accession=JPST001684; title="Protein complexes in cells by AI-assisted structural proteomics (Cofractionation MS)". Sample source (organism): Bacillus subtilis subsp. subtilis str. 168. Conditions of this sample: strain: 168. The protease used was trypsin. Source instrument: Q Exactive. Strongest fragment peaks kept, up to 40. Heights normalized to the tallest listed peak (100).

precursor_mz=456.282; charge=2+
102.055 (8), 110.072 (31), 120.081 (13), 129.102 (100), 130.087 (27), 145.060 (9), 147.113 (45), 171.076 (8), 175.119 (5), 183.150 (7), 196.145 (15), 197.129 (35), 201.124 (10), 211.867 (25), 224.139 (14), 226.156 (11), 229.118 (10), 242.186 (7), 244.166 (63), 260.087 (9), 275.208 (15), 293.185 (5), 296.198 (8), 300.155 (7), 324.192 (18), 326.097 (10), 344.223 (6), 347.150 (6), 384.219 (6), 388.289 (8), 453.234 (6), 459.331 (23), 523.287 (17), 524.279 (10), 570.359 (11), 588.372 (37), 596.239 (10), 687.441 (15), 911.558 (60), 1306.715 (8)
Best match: (pyro)-QLVEALKK, very strong, 99%
Modified residues: cyclisation to pyroglutamate on the N-terminus
Elemental formula: C42H74N10O12
Calculated monoisotopic mass: 910.5488 Da
Matched intensity: 59%
Protein: Protein GrpE (grpE, P15874)
Protein's organism: Bacillus subtilis
Precursor neutral mass: 910.549 Da
Marked peaks: y_1 147.113, y_2 275.208, y_3 388.289, y_4 459.331, y_5 588.372, y_6 687.441, y_6++ 344.223, b_3 324.192, b_4 453.234, b_5 524.279, y_1-H2O 129.102, y_1-NH3 130.087, y_5-H2O 570.359, a_2 197.129, a_3 296.198, precursor 911.558, int(VEA) 300.155, immonium E 102.055